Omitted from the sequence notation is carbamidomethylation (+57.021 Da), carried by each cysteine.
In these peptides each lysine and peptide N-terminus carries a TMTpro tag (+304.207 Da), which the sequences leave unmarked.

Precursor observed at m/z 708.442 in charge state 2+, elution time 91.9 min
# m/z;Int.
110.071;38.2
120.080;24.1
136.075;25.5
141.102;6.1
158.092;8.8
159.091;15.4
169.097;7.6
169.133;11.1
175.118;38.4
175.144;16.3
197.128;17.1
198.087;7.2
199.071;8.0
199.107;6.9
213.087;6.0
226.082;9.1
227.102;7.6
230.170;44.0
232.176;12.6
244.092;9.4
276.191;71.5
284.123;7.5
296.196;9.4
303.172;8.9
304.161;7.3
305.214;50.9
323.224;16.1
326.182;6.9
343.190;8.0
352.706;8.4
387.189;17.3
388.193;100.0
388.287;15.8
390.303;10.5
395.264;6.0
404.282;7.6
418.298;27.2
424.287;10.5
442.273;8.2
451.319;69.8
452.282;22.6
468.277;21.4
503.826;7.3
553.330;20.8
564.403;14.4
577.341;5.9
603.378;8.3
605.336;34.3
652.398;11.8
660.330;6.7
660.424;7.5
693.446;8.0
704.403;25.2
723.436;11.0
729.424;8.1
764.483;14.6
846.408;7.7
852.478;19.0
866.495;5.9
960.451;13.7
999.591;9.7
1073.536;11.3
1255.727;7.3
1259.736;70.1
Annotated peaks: 451.319 -> y1 +K, 564.403 -> y2 +L, 693.446 -> y3 +E, 764.483 -> y4 +A, 452.282 -> b1 +F, 553.330 -> b2 +T, 652.398 -> b3 +V, 723.436 -> b4 +A, 852.478 -> b5 +E, 424.287 -> a1, 120.080 -> imm F, 305.214 -> tag ion
Likeliest peptide: FTVAELK (near certain)
Backbone bonds with an ion: 6 of 6
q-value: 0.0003
Protein match: Splicing factor 3B subunit 2 (Sf3b2, Q3UJB0)
Observed mass: 1414.869 Da
Order taken from the database: none

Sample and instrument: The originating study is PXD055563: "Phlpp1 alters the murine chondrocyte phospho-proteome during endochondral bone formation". The analysed material came from Mus musculus. Experimental condition: material: chondrocytes; extract: total protein (unenriched); fraction: 02. The protease here was trypsin. MS used: Orbitrap Fusion Lumos.